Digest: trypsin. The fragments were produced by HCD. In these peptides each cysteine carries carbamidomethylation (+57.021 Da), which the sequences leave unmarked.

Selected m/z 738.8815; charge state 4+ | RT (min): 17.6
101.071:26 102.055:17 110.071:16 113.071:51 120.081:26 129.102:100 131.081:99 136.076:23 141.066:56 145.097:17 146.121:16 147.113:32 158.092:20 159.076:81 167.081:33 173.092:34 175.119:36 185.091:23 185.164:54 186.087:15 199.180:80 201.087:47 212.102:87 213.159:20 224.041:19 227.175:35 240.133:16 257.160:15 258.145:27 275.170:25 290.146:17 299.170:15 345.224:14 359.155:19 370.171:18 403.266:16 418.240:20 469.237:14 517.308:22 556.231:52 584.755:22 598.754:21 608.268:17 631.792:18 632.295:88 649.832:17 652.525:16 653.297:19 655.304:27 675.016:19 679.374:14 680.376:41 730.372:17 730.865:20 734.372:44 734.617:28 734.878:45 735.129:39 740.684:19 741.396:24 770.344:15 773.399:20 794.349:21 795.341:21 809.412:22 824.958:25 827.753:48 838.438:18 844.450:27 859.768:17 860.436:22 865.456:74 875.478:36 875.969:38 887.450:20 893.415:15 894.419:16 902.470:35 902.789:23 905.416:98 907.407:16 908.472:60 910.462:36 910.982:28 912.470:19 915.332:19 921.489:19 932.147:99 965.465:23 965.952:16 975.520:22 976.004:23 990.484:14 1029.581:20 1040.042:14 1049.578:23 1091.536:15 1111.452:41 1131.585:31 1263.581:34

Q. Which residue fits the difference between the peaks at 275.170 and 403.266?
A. Gap of 128.096 observed, consistent with residue mass 128.095 for lysine (K).

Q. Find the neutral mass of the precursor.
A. Take the m/z, subtract 1.00728, multiply what remains by 4, and you get 2951.497 Da.

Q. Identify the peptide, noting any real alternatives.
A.
1. GTAELM(+15.99)QQKEATTEQQLKELFEKQK [99%]

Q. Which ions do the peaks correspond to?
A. 101.071 Q immonium, 102.055 E immonium, 120.081 F immonium, 129.102 y1-H2O, 131.081 a2, 141.066 b2-H2O, 147.113 y1, 159.076 b2, 212.102 b3-H2O, 257.160 y2-H2O, 258.145 y2-NH3, 275.170 y2, 359.155 b4, 403.266 y3, 679.374 y5, 734.372 precursor-H2O++++, 734.617 precursor-NH3++++, 824.958 y13++, 827.753 y20+++, 865.456 y21+++, 875.478 y14++, 902.470 y15-NH3++, 908.472 y22+++, 910.982 y15++, 921.489 y7, 932.147 y23+++, 975.520 y16++, 1049.578 y8

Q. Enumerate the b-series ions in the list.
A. b2 and b4.

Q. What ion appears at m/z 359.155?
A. Peak at m/z 359.155, assigned b4: the first 4 residues (GTAE), charge 1+.

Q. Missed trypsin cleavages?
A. The number of missed sites is 3: after K9, K18 and K23.